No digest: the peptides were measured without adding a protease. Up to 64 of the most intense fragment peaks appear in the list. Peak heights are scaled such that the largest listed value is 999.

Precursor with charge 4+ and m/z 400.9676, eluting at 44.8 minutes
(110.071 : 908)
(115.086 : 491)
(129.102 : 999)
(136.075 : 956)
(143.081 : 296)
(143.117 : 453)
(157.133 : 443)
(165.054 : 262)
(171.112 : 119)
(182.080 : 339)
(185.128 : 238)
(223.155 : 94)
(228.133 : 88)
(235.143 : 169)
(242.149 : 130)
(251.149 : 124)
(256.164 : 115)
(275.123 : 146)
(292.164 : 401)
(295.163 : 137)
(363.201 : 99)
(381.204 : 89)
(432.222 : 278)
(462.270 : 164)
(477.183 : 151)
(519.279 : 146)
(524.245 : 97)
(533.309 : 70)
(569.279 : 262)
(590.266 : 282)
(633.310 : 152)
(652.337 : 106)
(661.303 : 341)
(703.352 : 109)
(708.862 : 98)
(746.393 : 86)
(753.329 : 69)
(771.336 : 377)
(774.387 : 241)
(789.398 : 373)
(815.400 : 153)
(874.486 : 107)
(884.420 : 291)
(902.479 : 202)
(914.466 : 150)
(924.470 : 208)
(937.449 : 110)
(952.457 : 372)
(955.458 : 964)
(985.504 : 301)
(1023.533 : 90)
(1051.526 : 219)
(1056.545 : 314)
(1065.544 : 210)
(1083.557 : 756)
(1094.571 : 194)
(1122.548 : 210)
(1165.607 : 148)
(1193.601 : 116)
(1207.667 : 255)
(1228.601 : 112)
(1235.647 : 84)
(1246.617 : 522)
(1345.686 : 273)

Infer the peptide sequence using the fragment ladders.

Taking the precursor at m/z 400.9676 with its charge of 4+, we get a neutral mass of 1599.841 Da.

The y series goes from the C-terminus, and its starting value is water plus a proton (19.018):
y1 182.080: +163.062 = Y
y2 295.163: +113.083 = L/I
y3 432.222: +137.059 = H
y4 569.279: +137.057 = H
y6 771.336: +202.057 = perhaps D + S (order unknown)
y7 884.420: +113.084 = L/I
y8 955.458: +71.038 = A
y9 1083.557: +128.099 = K
y10 1246.617: +163.060 = Y
y11 1345.686: +99.069 = V
Taking the last y ion from MH+ leaves 255.16 = perhaps R + V (order unknown)

b ladder (N-terminus first), start = proton (1.007):
b2 185.128: +184.121 = perhaps A + L/I (order unknown)
b3 256.164: +71.036 = A

Sequence with mass gaps: (184.121 Da)AVYKAL(202.057 Da)HHLY. Leu and Ile weigh the same, so both are written L.

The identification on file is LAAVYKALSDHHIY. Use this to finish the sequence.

- LA: calculated 184.121, observed 184.121
- SD: calculated 202.059, observed 202.057
Calculated mass 1599.841 Da; observed 1599.841 Da.

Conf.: 0.99
Peaks accounted for: [(110.071, "immonium H"), (115.086, "int AA-CO"), (136.075, "immonium Y"), (143.081, "int AA"), (143.117, "int AV-CO"), (157.133, "a_2"), (171.112, "int AV"), (182.080, "y_1"), (185.128, "b_2"), (223.155, "int HI-CO"), (242.149, "int AAV"), (251.149, "int HI"), (256.164, "b_3"), (275.123, "int HH"), (292.164, "int YK"), (295.163, "y_2"), (363.201, "int YKA"), (432.222, "y_3"), (462.270, "int AVYK"), (477.183, "int SDHH"), (569.279, "y_4"), (708.862, "y_12++"), (753.329, "y_6-H2O"), (771.336, "y_6"), (884.420, "y_7"), (937.449, "y_8-H2O"), (955.458, "y_8"), (1065.544, "y_9-H2O"), (1083.557, "y_9"), (1228.601, "y_10-H2O"), (1246.617, "y_10"), (1345.686, "y_11")]